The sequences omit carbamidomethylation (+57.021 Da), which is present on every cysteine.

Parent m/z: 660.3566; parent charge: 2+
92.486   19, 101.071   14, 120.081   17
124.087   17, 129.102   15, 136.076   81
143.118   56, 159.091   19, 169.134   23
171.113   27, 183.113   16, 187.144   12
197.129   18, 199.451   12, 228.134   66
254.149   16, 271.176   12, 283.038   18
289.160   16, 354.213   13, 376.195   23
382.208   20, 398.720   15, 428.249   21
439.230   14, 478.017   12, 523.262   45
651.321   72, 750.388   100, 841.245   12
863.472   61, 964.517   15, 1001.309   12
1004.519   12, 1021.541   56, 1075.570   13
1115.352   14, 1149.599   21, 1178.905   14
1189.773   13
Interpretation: GLGAGTLVQFSNR, 0.99
Modifications: none | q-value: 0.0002 | Precursor neutral mass: 1318.699 Da | Residues the ladder does not order: G1-L2, N12-R13
Peak annotations:
101.071 → Q immonium
120.081 → F immonium
143.118 → a2
171.113 → b2
228.134 → b3
289.160 → y2
376.195 → y3
439.230 → b6-H2O
523.262 → y4
651.321 → y5
750.388 → y6
863.472 → y7
964.517 → y8
1004.519 → y9-NH3
1021.541 → y9
1149.599 → y11

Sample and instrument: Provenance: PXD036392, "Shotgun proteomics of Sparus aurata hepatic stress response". The sample originates from Sparus aurata. Conditions of this sample: material: liver; trial: hypoxia; time: 48 h. Proteolysis was carried out with trypsin. Instrument used: Q Exactive.